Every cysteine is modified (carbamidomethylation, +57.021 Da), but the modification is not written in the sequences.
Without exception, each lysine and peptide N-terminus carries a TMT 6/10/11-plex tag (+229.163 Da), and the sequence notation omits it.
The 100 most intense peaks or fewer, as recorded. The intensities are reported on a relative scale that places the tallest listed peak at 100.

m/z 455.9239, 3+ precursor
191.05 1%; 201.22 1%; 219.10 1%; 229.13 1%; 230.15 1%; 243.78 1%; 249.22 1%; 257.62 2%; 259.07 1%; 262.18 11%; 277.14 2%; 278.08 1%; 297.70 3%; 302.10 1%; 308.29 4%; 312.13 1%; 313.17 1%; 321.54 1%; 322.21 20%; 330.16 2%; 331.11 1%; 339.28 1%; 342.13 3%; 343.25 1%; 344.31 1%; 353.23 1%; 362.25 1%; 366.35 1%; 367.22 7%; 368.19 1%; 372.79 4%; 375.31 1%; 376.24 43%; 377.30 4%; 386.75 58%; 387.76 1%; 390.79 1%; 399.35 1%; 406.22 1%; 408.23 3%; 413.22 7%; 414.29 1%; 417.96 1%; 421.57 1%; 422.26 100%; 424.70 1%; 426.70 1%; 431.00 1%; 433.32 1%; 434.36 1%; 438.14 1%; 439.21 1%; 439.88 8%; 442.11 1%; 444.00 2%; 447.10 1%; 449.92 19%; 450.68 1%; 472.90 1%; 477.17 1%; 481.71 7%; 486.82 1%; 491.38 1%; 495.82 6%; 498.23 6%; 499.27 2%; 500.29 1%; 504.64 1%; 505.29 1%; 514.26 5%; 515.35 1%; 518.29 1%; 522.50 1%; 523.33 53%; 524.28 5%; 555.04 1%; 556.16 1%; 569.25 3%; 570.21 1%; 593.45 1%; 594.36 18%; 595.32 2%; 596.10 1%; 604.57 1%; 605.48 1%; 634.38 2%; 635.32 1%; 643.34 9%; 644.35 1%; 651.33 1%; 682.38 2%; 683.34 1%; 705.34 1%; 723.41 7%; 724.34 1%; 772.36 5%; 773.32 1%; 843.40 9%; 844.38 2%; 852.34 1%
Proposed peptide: HFEEAFK (confident, 99%)
Mods: only the fixed ones
Molecular formula: C59[13C]8H98N12[15N]2O16
Calculated monoisotopic mass: 1364.7494 Da
Precursor error: +0.3 ppm
Bonds covered: 6 of 6
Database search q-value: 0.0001
Source protein: Nuclear valosin-containing protein-like (NVL, O15381)
Residues: 827-833
Organism: Homo sapiens
Neutral mass: 1364.750 Da
Matched peaks: 262.18 [y2++] | 297.70 [y3++] | 322.21 [b3++] | 367.22 [b1] | 368.19 [b1 iso1] | 376.24 [y1] | 377.30 [y1 iso1] | 386.75 [b4++] | 413.22 [b5-H2O++] | 422.26 [b5++] | 449.92 [parent-H2O+++] | 495.82 [b6++] | 514.26 [b2] | 515.35 [b2 iso1] | 523.33 [y2] | 524.28 [y2 iso1] | 594.36 [y3] | 595.32 [y3 iso1] | 643.34 [b3] | 644.35 [b3 iso1] | 723.41 [y4] | 724.34 [y4 iso1] | 772.36 [b4] | 773.32 [b4 iso1] | 843.40 [b5] | 844.38 [b5 iso1]

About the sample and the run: The sample under study is from Homo sapiens. Experimental condition: run type: fraction series; strain: Jurkat; material: cells; health: T-cell acute lymphoblastic leukemia cell line; time: 4 hours; tmt channels: vehicle (DMSO) x3, ALV1 1 µM, ALV2 1 µM; fraction: 6. Proteins were digested with trypsin. The measurements used Orbitrap Fusion Lumos as the mass spectrometer and CID for fragmentation. Fragments were measured at unit resolution, so match them within 0.5 m/z.